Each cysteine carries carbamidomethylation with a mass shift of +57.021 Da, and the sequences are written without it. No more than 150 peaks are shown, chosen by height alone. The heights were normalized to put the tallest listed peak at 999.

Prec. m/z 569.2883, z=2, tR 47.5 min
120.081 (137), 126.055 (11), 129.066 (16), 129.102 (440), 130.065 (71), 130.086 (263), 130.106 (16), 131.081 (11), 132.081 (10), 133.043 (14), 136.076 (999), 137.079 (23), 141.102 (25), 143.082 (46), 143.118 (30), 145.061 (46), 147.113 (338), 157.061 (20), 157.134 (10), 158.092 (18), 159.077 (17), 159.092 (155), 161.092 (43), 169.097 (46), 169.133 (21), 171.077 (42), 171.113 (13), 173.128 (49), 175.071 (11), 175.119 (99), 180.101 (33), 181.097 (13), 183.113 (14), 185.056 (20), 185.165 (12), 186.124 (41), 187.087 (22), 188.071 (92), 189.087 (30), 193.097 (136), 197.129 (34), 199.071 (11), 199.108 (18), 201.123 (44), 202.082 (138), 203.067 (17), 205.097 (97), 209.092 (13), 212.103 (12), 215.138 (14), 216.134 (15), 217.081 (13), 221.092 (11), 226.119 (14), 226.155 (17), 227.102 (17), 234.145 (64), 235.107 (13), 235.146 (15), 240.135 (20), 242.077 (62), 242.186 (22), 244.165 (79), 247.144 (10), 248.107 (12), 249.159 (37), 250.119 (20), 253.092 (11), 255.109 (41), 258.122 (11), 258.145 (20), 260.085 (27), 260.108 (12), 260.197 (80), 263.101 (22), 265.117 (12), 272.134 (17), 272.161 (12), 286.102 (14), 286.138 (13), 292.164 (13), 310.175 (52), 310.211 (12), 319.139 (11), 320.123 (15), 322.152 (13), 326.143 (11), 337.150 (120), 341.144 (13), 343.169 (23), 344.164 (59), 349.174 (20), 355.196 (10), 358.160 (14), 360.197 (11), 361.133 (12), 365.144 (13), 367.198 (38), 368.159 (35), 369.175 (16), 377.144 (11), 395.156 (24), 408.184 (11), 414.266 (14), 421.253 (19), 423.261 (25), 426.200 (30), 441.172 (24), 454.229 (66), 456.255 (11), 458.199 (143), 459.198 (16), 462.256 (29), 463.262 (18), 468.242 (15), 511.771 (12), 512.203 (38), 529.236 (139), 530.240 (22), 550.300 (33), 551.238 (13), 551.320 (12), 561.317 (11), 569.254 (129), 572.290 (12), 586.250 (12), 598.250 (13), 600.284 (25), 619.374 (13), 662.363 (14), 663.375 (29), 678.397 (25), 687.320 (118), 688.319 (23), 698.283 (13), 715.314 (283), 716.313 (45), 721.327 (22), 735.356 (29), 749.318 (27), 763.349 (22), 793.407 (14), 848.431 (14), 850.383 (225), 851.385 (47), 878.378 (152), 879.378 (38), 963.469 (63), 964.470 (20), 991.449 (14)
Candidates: {"DRADAWYLK": "99%"}
Modified residues: none
Elemental formula: C52H76N14O15
Error: +0.5 ppm
Share of listed intensity explained: 52%
Cleavages seen: 8 of 8
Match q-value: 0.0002
Observed mass: 1136.562 Da
Residues whose order the peaks leave open: none
Assigned peaks: 129.102 y_1-H2O, 130.086 y_1-NH3, 130.106 y_1-H2O 13C, 136.076 imm(Y), 137.079 imm(Y) 13C, 147.113 y_1, 159.092 imm(W), 221.092 b_4-NH3 2+, 242.186 y_2-H2O, 255.109 b_2-NH3, 258.122 internal-AW, 260.197 y_2, 272.134 b_2, 326.143 b_3-NH3, 343.169 b_3, 358.160 b_6 2+, 423.261 y_3, 441.172 b_4-NH3, 458.199 b_4, 459.198 b_4 13C, 511.771 y_8 2+, 529.236 b_5, 530.240 b_5 13C, 687.320 a_6, 688.319 a_6 13C, 698.283 b_6-NH3, 715.314 b_6, 716.313 b_6 13C, 848.431 y_7-H2O, 850.383 a_7, 851.385 a_7 13C, 878.378 b_7, 879.378 b_7 13C

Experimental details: The sample originates from Treponema denticola ATCC 35405. Conditions of this sample: strain: ATCC 35405. The sample was digested using trypsin. Spectrometer: Q Exactive.